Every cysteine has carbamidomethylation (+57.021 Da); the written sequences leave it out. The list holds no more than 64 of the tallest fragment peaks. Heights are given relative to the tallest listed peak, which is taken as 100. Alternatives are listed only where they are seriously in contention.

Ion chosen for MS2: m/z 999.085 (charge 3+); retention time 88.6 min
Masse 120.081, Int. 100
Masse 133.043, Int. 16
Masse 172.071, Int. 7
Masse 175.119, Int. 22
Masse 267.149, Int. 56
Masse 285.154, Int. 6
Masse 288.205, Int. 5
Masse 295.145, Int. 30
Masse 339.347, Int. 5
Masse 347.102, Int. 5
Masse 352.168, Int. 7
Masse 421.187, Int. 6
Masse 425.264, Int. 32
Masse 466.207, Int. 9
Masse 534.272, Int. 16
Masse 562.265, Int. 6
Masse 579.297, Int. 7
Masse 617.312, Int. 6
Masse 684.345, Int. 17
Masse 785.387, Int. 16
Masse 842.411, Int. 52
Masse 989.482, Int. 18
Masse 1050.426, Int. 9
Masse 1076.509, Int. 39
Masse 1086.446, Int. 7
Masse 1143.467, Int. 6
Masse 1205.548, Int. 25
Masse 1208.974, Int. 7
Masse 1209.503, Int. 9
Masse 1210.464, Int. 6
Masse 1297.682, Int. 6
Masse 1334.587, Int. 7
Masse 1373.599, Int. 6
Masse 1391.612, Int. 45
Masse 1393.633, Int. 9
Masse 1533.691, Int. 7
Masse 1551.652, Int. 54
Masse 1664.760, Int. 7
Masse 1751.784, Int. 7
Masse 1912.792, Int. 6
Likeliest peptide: FFGNLMDAGMCSICGEESFGTGSDHIR (99%)
Modifications: only the fixed ones | Elemental formula: C125H187N35O43S4 | Calculated monoisotopic mass: 2994.2405 Da | Matched intensity: 88% | Precursor neutral mass: 2994.233 Da
Interpreted peaks: immonium F (120.081), immonium C(cam) (133.043), internal-GN (172.071), y1 (175.119), a2 (267.149), internal-GNL (285.154), y2 (288.205), b2 (295.145), internal-CGE (347.102), b3 (352.168), y3 (425.264), b4 (466.207), b5-NH3 (562.265), b5 (579.297), y6 (684.345), y7 (785.387), y8 (842.411), y9 (989.482), y19^2 (1050.426), y10 (1076.509), y21^2 (1143.467), y11 (1205.548), y22^2 (1208.974), y12 (1334.587), y13-H2O (1373.599), y13 (1391.612), y14 (1551.652), y15 (1664.760), y16 (1751.784)

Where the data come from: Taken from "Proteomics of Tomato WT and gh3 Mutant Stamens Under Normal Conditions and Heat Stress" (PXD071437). Biological source: Solanum lycopersicum. Sample conditions: strain: Micro-Tom; material: stamens from 10 mm floral buds. Protein digestion was performed with trypsin. MS used: Q Exactive.